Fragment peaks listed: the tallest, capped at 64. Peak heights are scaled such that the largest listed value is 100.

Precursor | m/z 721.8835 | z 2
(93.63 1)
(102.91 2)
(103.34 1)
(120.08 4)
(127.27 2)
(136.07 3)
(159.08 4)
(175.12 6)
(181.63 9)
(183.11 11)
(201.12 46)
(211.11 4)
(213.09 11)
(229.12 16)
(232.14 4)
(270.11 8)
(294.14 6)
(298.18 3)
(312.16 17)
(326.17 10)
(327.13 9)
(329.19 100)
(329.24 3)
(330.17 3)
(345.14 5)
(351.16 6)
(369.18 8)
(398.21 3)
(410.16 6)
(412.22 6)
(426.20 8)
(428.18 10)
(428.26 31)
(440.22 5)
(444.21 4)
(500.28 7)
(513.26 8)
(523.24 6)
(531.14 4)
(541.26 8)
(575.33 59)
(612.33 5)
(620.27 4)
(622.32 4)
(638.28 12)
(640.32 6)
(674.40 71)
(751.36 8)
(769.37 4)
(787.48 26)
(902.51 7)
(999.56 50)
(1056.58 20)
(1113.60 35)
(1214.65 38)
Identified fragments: [(175.12, "y_1 +R"), (232.14, "y_2 +G"), (329.19, "y_3 +P"), (428.26, "y_4 +V"), (575.33, "y_5 +F"), (674.40, "y_6 +V"), (787.48, "y_7 +I"), (902.51, "y_8 +D"), (999.56, "y_9 +P"), (500.28, "y_9++"), (1056.58, "y_10 +G"), (1113.60, "y_11 +G"), (1214.65, "y_12 +T"), (229.12, "b_2 +EV"), (330.17, "b_3 +T"), (444.21, "b_5 +GG"), (541.26, "b_6 +P"), (769.37, "b_8 +DI"), (211.11, "b_2-H2O"), (369.18, "b_4-H2O"), (426.20, "b_5-H2O"), (523.24, "b_6-H2O"), (638.28, "b_7-H2O"), (751.36, "b_8-H2O"), (201.12, "a_2"), (513.26, "a_6"), (159.08, "int TG"), (213.09, "int PD"), (270.11, "int GPD"), (326.17, "int PDI"), (327.13, "int GGPD"), (120.08, "imm F")]
Peptide matches:
  EVTGGPDIVFVPGR | high, 99%
Chemical formula: C65H103N17O20
Precursor mass error: -2.8 ppm
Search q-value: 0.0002
Measured neutral mass: 1441.752 Da
Termini: one end was not made by the enzyme

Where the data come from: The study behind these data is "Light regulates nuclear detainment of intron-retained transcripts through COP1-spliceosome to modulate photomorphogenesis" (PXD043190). Sample source (organism): Arabidopsis thaliana. Sample details: genotype: DCS2 overexpression (YFP tag); treatment: immunoprecipitation bait DCS2 (YFP tag). Proteolysis was carried out with trypsin. Fragmentation by HCD; spectra measured on Orbitrap Fusion.